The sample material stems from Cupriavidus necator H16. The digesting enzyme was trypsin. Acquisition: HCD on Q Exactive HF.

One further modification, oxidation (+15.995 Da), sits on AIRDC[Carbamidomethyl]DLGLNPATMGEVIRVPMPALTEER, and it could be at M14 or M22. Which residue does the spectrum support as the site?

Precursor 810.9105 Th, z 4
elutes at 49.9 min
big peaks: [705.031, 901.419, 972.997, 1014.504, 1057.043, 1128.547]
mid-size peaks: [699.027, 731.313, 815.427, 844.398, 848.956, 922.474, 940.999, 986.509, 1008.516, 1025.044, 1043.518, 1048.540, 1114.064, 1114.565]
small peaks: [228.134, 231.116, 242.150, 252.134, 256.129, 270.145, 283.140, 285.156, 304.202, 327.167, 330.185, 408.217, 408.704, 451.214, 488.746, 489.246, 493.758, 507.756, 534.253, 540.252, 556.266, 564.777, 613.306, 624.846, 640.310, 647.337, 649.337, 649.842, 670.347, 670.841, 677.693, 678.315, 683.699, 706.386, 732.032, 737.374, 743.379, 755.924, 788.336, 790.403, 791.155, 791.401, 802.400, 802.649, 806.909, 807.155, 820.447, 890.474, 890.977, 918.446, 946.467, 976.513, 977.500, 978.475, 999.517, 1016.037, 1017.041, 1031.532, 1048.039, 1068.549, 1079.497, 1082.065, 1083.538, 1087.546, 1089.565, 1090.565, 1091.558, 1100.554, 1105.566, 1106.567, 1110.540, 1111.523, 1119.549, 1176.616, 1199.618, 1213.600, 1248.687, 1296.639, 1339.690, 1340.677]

Compatible with y13++ at 755.924, y15++ at 848.956 and y9 at 1043.518: M14. Not compatible: M22. AIRDC[Carbamidomethyl]DLGLNPATM[Oxidation]GEVIRVPMPALTEER, with M14 as the site.

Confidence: 99%
Assignments: 228.134 [int. LN], 252.134 [int. PAT-H2O], 270.145 [int. PAT], 283.140 [int. NPA], 285.156 [int. GLN], 408.217 [y7++], 451.214 [b8++], 507.756 [b9++], 534.253 [y4], 556.266 [b10-NH3++], 564.777 [b10++], 613.306 [b11++], 640.310 [b12-NH3++], 647.337 [y5], 649.842 [y11++], 705.031 [y19+++], 706.386 [y12++], 731.313 [b6], 755.924 [y13++], 815.427 [y7], 820.447 [y14++], 844.398 [b7], 848.956 [y15++], 890.474 [y16-CH4SO++], 890.977 [y16-CH4SO++ M+1], 901.419 [b8], 922.474 [y16++], 940.999 [y17-CH4SO++], 946.467 [y8], 972.997 [y17++], 976.513 [y18-CH4SO++], 986.509 [a9], 999.517 [y18-H2O++], 1008.516 [y18++], 1014.504 [b9], 1025.044 [y19-CH4SO++], 1043.518 [y9], 1048.039 [y19-H2O++], 1048.540 [y19-H2O++ M+1], 1057.043 [y19++], 1082.065 [y20-CH4SO++], 1100.554 [a10], 1110.540 [b10-H2O], 1111.523 [b10-NH3], 1114.064 [y20++], 1114.565 [y20++ M+1], 1128.547 [b10], 1213.600 [b22++], 1296.639 [b12]